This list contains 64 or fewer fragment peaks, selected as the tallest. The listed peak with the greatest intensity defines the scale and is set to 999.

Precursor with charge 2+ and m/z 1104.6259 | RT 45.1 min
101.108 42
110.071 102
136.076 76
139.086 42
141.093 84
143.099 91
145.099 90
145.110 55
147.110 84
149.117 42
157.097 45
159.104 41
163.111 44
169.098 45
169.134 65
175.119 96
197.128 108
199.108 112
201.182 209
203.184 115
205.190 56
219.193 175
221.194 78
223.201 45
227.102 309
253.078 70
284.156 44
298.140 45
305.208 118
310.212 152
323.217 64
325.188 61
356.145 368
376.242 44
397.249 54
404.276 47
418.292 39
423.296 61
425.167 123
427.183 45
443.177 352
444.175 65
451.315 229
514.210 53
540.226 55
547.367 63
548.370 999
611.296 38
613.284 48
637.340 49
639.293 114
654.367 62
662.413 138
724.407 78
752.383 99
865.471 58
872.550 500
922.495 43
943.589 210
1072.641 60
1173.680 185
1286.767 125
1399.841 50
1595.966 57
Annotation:
* 451.315 = y1+
* 548.370 = y2+
* 662.413 = y3+
* 872.550 = y5+
* 943.589 = y6+
* 1072.641 = y7+
* 1173.680 = y8+
* 1286.767 = y9+
* 1399.841 = y10+
* 1595.966 = y12+
* 613.284 = b6+
* 922.495 = b9+
* 298.140 = int. APE
* 310.212 = int. PVL
* 325.188 = int. PLN
* 356.145 = int. PEE
* 423.296 = int. PVLL
* 427.183 = int. APEE
* 443.177 = int. PEES
* 540.226 = int. PEESP
Candidate: VAPEESPVLLTEAPLNPK[+304.2054]
Confidence: firm
Close rivals: nothing close
Formula: C93[13C]7H166N23[15N]O31; Monoisotopic mass: 2207.2356 Da; Precursor error: +0.7 ppm; Intensity explained: 52%; Precursor neutral mass: 2207.237 Da; Stretches of unproven order: V1-S6, P7-V8, P14-L15

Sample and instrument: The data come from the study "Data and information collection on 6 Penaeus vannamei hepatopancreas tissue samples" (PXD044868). Sample from Penaeus vannamei. The digestion used trypsin. Data were collected on Q Exactive HF.